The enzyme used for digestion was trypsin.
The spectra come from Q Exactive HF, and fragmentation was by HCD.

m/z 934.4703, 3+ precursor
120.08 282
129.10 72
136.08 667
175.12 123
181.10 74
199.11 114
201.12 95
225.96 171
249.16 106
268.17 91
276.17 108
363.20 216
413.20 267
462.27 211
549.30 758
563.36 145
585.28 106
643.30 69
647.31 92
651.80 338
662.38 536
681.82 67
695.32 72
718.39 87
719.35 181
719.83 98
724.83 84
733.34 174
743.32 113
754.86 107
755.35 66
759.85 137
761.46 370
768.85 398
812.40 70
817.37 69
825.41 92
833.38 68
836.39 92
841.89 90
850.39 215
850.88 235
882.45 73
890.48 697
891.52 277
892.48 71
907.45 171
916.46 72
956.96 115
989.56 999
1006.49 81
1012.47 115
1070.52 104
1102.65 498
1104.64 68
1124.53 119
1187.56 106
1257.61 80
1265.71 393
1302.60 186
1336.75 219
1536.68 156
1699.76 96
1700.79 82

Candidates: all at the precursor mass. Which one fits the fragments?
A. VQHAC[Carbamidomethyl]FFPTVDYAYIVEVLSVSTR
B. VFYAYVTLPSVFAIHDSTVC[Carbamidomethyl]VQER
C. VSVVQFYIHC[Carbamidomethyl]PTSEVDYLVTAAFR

Choice A (VQHAC[Carbamidomethyl]FFPTVDYAYIVEVLSVSTR). The counts of b and y ions that match are 21 for A, 1 for B and 1 for C.

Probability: 99%
Labelled peaks: y9 = 989.56, y5 = 549.30, immonium Y = 136.08, y6 = 662.38, y10 = 1102.65, b13++ = 768.85, y11 = 1265.71, y7 = 761.46, b11++ = 651.80, immonium F = 120.08, int(PTVD) = 413.20, y12 = 1336.75, y3 = 363.20, b14++ = 850.39, y4 = 462.27, b11 = 1302.60, b12++ = 733.34, b13 = 1536.68, b13-H2O++ = 759.85, y1 = 175.12, b17-NH3++ = 1012.47, int(PT) = 199.11, b6 = 743.32, y2 = 276.17, b10 = 1187.56, b10-H2O++ = 585.28, b18++ = 1070.52, b14 = 1699.76, int(TV) = 201.12, int(PTVDYA) = 647.31, b12-NH3++ = 724.83, int(PT-H2O) = 181.10